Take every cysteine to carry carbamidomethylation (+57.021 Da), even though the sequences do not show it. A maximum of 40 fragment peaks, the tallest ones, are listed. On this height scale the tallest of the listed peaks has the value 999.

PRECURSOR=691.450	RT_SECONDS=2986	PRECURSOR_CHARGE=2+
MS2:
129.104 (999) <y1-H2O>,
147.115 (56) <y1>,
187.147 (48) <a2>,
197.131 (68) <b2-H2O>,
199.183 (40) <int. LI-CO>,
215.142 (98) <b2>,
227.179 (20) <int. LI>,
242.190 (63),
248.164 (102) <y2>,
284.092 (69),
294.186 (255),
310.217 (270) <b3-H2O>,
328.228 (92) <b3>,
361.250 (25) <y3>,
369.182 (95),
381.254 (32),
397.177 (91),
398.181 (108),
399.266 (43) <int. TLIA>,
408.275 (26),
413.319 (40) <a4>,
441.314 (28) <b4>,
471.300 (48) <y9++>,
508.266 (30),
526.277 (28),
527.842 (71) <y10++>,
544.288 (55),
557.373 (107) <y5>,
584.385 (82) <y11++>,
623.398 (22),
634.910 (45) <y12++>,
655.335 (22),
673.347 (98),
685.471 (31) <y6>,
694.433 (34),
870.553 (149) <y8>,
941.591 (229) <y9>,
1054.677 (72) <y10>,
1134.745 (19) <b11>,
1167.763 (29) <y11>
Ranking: {"LTLIAGQKPVITK": "99%"}
Mods: none
Chemical formula: C64H116N16O17
Calculated monoisotopic mass: 1380.8704 Da
Cleavages seen: 10 of 12
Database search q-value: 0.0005
Termini: one end was not made by the enzyme
Order not fixed by the main ion series: G6-Q7, P9-V10

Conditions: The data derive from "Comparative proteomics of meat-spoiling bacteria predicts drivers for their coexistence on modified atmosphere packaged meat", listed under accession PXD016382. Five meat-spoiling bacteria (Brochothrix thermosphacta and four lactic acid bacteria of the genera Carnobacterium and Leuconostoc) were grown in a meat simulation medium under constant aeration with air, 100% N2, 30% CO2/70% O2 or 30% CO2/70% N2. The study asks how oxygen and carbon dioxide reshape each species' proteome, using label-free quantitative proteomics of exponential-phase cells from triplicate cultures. The sample: material: bacterial cells; medium: meat simulation medium; time: exponential growth phase. Proteins were cut into peptides with trypsin. Instrument: Q Exactive HF-X (fragmentation by HCD).